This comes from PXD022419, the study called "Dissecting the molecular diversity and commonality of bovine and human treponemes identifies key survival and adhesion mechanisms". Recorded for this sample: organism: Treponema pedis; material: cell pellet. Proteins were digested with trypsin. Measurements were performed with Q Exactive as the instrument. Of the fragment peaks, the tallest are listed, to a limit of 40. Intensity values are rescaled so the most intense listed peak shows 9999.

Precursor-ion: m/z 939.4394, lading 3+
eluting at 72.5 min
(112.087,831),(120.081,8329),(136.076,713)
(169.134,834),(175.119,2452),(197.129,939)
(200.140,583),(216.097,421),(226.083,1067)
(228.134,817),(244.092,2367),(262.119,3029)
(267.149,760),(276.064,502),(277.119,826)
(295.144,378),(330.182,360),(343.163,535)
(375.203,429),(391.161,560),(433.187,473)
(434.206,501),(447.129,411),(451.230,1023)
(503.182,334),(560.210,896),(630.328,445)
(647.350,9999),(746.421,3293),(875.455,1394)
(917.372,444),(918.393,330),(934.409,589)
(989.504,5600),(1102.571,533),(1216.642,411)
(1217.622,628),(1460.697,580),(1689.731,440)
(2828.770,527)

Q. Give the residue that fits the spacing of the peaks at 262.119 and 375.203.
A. The distance between the peaks is 113.084, which fits the residue mass of leucine or isoleucine (L/I), 113.084.

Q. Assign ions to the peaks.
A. [(112.09, "imm. R-NH3"), (120.08, "imm. F"), (169.13, "VP-CO internal"), (175.12, "y1"), (197.13, "VP internal"), (200.14, "NI-CO internal"), (216.10, "EN-CO internal"), (226.08, "EN-H2O internal"), (228.13, "NI internal"), (244.09, "EN internal"), (262.12, "b2"), (267.15, "FF-CO internal"), (276.06, "DC[Carbamidomethyl] internal"), (277.12, "FE internal"), (295.14, "FF internal"), (343.16, "NID internal"), (375.20, "b3"), (391.16, "FEN internal"), (434.21, "y3-NH3"), (447.13, "DC[Carbamidomethyl]GN internal"), (451.23, "y3"), (630.33, "y5-NH3"), (647.35, "y5"), (746.42, "y6"), (875.46, "y7"), (934.41, "b8"), (989.50, "y8"), (1216.64, "y10")]

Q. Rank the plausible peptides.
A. FNIDC[Carbamidomethyl]GNIFFENENINEVPVFER
Match confidence: 0.99

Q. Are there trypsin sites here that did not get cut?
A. The peptide contains none.

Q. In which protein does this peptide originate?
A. FeS assembly ATPase SufC (sufC, S6A065, Treponema pedis), residues 55 to 77.

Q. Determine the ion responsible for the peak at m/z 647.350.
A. m/z 647.350 corresponds to y5, i.e. the last 5 residues (PVFER), charge 1+.

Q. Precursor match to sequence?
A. The calculated m/z is 939.4377, so the error is +1.8 ppm.